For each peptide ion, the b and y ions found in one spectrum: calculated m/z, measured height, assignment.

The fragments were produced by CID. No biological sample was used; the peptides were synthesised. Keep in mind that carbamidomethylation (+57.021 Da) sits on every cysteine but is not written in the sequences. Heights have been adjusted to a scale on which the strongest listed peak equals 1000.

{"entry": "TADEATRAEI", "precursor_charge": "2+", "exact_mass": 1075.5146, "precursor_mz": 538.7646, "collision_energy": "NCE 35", "MZ": [173.09,261.14,288.12,332.18,373.18,408.70,417.16,452.72,473.22,488.20,589.25,660.37,745.35,789.41,816.38,904.44,945.43], "abundance": [70,20,60,40,20,50,80,70,1000,180,220,170,150,70,170,260,280], "annotation": ["b2","y2","b3","y3","b7(2+)","b8(2+)","b4","y8(2+)","b9(2+)","b5","b6","y6","b7","y7","b8","y8","b9"]}

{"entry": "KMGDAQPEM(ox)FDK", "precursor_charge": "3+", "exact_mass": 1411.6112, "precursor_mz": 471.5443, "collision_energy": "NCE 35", "MZ": [252.12,260.14,278.63,316.15,317.16,391.67,409.21,429.19,432.19,455.70,491.22,502.71,503.23,556.24,576.25,577.25,631.29,633.76,642.77,685.29,782.34], "abundance": [20,50,20,450,30,1000,20,30,50,20,20,40,190,50,20,10,410,60,10,10,720], "annotation": ["b5(2+)","b2","y4(2+)","b6(2+)","b3","y6(2+)","y3","b8(2+)","b4","y7(2+)","y8(2+)","b9(2+)","b5","y4","b10(2+)","y10(2+)","b6","b11(2+)","y11(2+)","y5","y6"]}

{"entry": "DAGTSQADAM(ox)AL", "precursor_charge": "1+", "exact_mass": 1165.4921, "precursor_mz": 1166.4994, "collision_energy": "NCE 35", "MZ": [432.17,536.24,560.23,607.28,631.27,735.33,746.30,817.33,822.37,923.41,964.37,980.44,1035.40,1051.47], "abundance": [10,10,40,90,150,130,200,480,120,70,700,240,1000,60], "annotation": ["b5","y5","b6","y6","b7","y7","b8","b9","y8","y9","b10","y10","b11","y11"]}